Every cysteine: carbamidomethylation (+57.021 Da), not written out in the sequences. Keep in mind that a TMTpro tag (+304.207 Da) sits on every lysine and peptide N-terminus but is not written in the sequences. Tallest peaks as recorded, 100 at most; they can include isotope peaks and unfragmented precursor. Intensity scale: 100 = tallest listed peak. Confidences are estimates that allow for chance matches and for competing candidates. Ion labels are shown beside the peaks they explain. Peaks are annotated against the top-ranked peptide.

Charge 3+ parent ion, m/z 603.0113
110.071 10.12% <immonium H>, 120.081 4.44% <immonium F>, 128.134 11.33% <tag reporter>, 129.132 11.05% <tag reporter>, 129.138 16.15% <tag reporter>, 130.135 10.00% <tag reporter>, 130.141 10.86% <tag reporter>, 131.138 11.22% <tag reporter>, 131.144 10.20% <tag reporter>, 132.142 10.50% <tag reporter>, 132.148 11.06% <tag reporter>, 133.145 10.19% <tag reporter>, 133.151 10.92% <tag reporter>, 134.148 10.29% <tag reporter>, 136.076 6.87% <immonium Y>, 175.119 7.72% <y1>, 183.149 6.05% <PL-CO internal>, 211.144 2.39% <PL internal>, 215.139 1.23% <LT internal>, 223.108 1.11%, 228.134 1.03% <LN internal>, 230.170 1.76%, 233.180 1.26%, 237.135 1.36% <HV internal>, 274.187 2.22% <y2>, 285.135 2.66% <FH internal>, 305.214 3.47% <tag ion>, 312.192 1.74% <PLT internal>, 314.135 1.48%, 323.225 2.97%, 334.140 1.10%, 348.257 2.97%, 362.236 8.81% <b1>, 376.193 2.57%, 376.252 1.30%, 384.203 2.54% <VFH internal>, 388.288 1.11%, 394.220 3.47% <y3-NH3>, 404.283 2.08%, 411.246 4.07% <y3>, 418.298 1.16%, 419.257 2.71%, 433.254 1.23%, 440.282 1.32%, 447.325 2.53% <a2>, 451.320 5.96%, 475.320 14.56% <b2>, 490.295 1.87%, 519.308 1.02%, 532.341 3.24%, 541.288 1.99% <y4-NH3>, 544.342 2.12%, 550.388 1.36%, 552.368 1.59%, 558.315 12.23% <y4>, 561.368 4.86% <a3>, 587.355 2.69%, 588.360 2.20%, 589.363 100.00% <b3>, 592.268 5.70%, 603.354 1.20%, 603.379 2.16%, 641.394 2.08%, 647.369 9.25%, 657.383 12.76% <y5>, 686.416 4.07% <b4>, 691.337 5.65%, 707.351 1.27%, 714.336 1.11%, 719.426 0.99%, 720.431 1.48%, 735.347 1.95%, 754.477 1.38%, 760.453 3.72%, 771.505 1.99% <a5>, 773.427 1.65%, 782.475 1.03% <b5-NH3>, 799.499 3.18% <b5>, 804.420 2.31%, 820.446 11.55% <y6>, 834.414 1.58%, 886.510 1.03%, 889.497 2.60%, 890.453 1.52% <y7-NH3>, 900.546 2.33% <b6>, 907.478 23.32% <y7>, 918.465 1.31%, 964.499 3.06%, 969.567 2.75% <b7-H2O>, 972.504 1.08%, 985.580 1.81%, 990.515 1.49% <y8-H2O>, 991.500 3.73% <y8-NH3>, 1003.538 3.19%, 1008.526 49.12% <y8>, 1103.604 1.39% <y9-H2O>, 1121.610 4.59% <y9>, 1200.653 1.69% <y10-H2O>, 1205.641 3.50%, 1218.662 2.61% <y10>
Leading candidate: GLNPLTSYVFHVR
Confidence: 0.99
PTMs: only the fixed ones; Elemental formula: C78[13C]7H132N20[15N]2O21; Theoretical neutral mass: 1806.0113 Da; Precursor error: +0.4 ppm; Share of listed intensity explained: 81%; Cleavages seen: 12 of 12; Protein: receptor protein-tyrosine kinase (Epha4, D3ZZK3); Protein's organism: Rattus norvegicus; Neutral mass: 1806.012 Da; Order not fixed by the main ion series: none

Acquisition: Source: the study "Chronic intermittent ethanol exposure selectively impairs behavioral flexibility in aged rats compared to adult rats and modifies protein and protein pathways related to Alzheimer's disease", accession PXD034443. The sample was prepared from Rattus norvegicus. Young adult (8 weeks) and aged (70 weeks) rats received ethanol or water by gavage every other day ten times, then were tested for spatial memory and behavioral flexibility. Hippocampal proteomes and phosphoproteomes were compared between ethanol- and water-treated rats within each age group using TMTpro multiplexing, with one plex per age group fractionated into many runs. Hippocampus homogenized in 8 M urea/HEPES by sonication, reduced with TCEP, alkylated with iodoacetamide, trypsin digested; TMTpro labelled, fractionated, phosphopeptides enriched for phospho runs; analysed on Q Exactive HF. The sample: material: hippocampus; time: aged (70 weeks old at start); tmt mix: ethanol gavage and water gavage rats; fraction: 21. Proteolysis was carried out with trypsin. The instrument in this experiment was Q Exactive HF.